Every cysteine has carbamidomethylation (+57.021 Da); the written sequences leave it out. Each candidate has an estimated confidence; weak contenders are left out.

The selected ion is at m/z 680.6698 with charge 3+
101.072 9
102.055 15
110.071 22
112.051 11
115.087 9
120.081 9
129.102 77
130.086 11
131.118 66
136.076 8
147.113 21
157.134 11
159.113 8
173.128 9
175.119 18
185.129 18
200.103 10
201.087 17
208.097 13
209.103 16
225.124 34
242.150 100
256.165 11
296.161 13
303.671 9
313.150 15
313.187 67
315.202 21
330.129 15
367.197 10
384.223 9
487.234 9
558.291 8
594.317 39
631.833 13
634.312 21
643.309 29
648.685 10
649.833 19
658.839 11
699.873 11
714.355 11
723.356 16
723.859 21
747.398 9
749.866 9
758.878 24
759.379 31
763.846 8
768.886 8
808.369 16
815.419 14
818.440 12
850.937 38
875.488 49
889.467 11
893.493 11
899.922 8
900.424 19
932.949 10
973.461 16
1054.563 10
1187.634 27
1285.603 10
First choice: LQALAEEPSQPHTRS(+79.97)PAK [85%]; alternatively LQALAEEPSQPHT(+79.97)RSPAK [10%]
Positional isomers that this scan does not fully resolve.
Calculated mass: 2038.9837 Da
Mass error: +1.9 ppm
Source protein: Rho guanine nucleotide exchange factor 16 (ARHGEF16, Q5VV41)
Residues: 177-194
Taxon: Homo sapiens
Neutral mass: 2038.988 Da
Fragment matches, assuming the first: [(101.072, "imm(Q)"), (102.055, "imm(E)"), (110.071, "imm(H)"), (129.102, "y1-H2O"), (130.086, "y1-NH3"), (147.113, "y1"), (157.134, "internal-AL-CO"), (185.129, "internal-AL"), (200.103, "internal-QA"), (201.087, "internal-AE"), (225.124, "b2-NH3"), (242.150, "b2"), (256.165, "internal-ALA"), (296.161, "b3-NH3"), (313.150, "internal-PSQ"), (313.187, "b3"), (315.202, "y3"), (330.129, "internal-AEE"), (384.223, "y4-H3PO4"), (487.234, "y8++"), (594.317, "y11-H3PO4++"), (643.309, "y11++"), (658.839, "y12-H3PO4++"), (723.356, "y13-H3PO4++"), (723.859, "y13-H3PO4++ 13C"), (758.878, "y14-H3PO4++"), (759.379, "y14-H3PO4++ 13C"), (815.419, "y15-H3PO4++"), (850.937, "y16-H3PO4++"), (875.488, "y8-H3PO4"), (899.922, "y16++"), (973.461, "y8"), (1187.634, "y11-H3PO4"), (1285.603, "y11")]

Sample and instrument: Taxon: Homo sapiens. Conditions of this sample: material: cultured cells (cell line). For these measurements the instrument was Q Exactive HF.